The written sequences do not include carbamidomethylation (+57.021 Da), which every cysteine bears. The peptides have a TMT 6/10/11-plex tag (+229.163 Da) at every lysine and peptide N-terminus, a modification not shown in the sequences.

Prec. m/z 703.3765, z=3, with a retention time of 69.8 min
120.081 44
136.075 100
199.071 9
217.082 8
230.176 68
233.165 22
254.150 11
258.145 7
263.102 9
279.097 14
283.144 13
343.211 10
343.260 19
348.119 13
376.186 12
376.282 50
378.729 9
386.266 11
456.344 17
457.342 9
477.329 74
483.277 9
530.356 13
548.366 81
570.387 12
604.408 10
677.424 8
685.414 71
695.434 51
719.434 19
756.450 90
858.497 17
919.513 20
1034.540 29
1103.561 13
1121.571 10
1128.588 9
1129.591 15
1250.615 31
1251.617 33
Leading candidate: LINDAYDSEYFATK
How sure: almost certain
Mods: only the fixed ones; Calculated monoisotopic mass: 2107.0879 Da; Error: +9.4 ppm; Explained intensity: 76%; Bonds covered: 13 of 13; Protein: Glycerol kinase (glpK, P0A6F4); Organism: Escherichia coli; Measured neutral mass: 2107.108 Da; Order not fixed by the main ion series: none
Fragment assignments: 120.081 -> immonium F, 136.075 -> immonium Y, 199.071 -> internal SE-H2O, 217.082 -> internal SE, 279.097 -> internal YD, 343.260 -> b1+, 376.282 -> y1+, 456.344 -> b2+, 477.329 -> y2+, 530.356 -> y3-H2O+, 548.366 -> y3+, 570.387 -> b3+, 677.424 -> y4-H2O+, 685.414 -> b4+, 695.434 -> y4+, 756.450 -> b5+, 858.497 -> y5+, 919.513 -> b6+, 1034.540 -> b7+, 1103.561 -> b8-H2O+, 1121.571 -> b8+, 1250.615 -> b9+, 1251.617 -> b9+ 13C

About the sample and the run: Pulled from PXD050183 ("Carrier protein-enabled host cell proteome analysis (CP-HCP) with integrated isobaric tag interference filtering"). Taxonomy: Escherichia coli. Recorded for this sample: strain: DH5-alpha; material: cell lysate digest; medium: LB broth. The proteins underwent trypsin digestion. Spectra were recorded on Orbitrap Fusion using HCD fragmentation.